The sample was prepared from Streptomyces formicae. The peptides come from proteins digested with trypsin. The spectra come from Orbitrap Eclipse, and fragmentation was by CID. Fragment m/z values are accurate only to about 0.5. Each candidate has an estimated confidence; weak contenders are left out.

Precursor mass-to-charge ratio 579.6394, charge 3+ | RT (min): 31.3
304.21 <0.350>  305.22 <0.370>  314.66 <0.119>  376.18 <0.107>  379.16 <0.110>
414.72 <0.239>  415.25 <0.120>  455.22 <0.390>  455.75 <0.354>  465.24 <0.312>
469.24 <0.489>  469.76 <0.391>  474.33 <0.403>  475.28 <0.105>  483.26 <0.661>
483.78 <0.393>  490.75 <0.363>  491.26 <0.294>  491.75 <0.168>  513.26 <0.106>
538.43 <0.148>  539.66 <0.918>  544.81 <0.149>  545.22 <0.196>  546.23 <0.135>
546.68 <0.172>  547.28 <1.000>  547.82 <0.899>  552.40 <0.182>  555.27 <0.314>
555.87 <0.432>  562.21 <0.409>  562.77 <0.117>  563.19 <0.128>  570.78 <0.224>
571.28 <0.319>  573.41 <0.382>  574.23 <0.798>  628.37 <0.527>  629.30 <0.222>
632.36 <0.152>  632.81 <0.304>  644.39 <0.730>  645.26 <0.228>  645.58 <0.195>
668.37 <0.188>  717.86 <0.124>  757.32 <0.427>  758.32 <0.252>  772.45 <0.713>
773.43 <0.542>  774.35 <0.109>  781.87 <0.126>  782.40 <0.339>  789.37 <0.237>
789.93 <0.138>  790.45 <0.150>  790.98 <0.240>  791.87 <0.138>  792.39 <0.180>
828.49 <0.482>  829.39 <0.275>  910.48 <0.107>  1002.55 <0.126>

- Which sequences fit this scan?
  - [TMTpro]-AHDEAHQAVAVER (prob. 0.99)

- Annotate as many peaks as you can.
  y2: 304.21
b4++: 379.16
b5++: 414.72
y8++: 455.22
y4: 474.33
y4 iso1: 475.28
b6++: 483.26
y9++: 490.75
b2: 513.26
b7-H2O++: 538.43
b7++: 547.28
y10++: 555.27
y5: 573.41
b3: 628.37
b3 iso1: 629.30
b9++: 632.81
y6: 644.39
y6 iso1: 645.26
b4: 757.32
b4 iso1: 758.32
y7: 772.45
b12++: 781.87
b5: 828.49
b5 iso1: 829.39

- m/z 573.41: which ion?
  Ion: y5. m/z: 573.41. Corresponds to the last 5 residues (VAVER), charge 1+.

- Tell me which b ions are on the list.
  b2, b3, b4, b5, b6, b7, b9 and b12.